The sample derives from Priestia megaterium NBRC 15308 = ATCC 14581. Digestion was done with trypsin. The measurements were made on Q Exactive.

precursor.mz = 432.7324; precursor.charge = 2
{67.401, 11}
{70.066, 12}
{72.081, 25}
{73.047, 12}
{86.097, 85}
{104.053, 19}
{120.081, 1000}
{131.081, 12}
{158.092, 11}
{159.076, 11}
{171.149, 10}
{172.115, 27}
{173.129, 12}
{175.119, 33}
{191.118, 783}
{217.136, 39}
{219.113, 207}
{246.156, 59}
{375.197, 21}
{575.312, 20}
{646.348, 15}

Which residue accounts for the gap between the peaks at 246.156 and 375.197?
The observed gap, 129.041, agrees with the residue mass of glutamate (E), 129.043.

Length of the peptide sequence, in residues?
Residue count: 8.

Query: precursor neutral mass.
Evaluating 2 × (m/z − 1.00728) gives 863.450 Da.

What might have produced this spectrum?
1. AFASLEAR [secure, 99%]

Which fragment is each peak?
120.081	immonium F
191.118	a2
219.113	b2
86.097	immonium L/I
246.156	y2
175.119	y1
375.197	y3
575.312	y5
646.348	y6
131.081	int(AS-CO)
159.076	int(AS)
158.092	y1-NH3

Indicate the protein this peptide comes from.
DUF2533 family protein (BG04_3752, A0A0B6ARM4), residues 20 to 27.

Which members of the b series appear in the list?
b2.

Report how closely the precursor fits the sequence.
Calc. m/z 432.7323, error +0.2 ppm.

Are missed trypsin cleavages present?
No, none.